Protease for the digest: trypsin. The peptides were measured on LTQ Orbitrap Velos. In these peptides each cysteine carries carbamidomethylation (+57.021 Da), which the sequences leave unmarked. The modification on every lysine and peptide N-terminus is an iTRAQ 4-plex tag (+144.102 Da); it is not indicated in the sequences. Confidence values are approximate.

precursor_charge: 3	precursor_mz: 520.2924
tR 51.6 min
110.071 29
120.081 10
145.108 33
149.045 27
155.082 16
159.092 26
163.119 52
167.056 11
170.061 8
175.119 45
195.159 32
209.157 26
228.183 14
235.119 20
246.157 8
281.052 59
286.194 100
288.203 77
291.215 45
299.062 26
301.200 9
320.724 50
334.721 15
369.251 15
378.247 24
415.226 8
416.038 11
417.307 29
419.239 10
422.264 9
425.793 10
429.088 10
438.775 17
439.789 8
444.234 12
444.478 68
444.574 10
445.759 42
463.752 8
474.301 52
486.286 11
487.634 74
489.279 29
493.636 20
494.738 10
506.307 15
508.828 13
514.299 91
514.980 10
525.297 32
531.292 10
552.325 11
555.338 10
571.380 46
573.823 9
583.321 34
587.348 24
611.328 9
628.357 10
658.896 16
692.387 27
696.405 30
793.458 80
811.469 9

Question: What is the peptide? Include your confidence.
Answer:
1. KPGPPLS(+79.97)PEIR | 99%

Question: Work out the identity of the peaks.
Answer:
* 145.108 = whole tag
* 155.082 = PG internal
* 175.119 = y1
* 209.157 = b1++
* 286.194 = b3++
* 288.203 = y2
* 334.721 = b4++
* 417.307 = b1
* 439.789 = b6++
* 445.759 = y8-H3PO4++
* 474.301 = b7-H3PO4++
* 487.634 = prec-H3PO4+++
* 514.299 = y4
* 571.380 = b3
* 583.321 = y5-H3PO4
* 587.348 = b9-H3PO4++
* 696.405 = y6-H3PO4
* 793.458 = y7-H3PO4

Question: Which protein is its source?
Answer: Chromosome alignment-maintaining phosphoprotein 1 (CHAMP1, Q96JM3), residues 421 to 431.